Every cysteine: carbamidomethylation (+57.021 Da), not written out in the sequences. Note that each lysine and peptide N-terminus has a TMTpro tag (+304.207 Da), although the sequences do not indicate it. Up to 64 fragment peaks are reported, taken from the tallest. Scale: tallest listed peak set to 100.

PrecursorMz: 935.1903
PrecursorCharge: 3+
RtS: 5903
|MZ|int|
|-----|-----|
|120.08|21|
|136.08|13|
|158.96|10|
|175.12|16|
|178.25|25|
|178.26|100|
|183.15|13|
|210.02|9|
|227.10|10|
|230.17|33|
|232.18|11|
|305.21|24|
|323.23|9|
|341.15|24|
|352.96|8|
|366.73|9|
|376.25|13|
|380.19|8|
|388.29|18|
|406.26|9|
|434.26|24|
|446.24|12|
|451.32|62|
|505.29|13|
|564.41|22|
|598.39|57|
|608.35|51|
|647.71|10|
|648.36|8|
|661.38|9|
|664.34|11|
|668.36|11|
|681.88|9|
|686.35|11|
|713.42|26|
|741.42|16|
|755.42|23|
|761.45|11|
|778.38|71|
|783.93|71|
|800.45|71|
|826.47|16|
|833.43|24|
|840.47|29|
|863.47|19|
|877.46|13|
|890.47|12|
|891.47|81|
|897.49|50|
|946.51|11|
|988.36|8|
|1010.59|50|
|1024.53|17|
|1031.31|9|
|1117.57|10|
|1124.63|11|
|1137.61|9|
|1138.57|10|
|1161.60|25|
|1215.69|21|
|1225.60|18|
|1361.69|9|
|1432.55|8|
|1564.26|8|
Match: EAYKDFFGINPISN[Deamidated]FK - 99%
Mods: deamidation on N14 | Chemical formula: C114[13C]21H202N22[15N]6O35 | Precursor mass error: +2.7 ppm | Share of listed intensity explained: 45% | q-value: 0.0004 | Protein: Sarcalumenin (Srl, Q7TQ48) | Location: 398-413
Fragment matches:
F immonium: 120.08
Y immonium: 136.08
tag ion: 305.21
a1: 406.26
b1: 434.26
y1: 451.32
b2: 505.29
y2: 598.39
b5++: 608.35
b3: 668.36
b6++: 681.88
y3: 713.42
b7++: 755.42
b8++: 783.93
y4: 800.45
b9++: 840.47
b10++: 897.49
y6: 1010.59
y7: 1124.63
b5: 1215.69

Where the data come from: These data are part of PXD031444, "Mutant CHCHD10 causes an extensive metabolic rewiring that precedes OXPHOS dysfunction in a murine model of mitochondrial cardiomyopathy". The sample comes from Mus musculus. Experimental condition: material: heart. Digest: trypsin. Note that the data were acquired on Orbitrap Fusion Lumos with HCD fragmentation.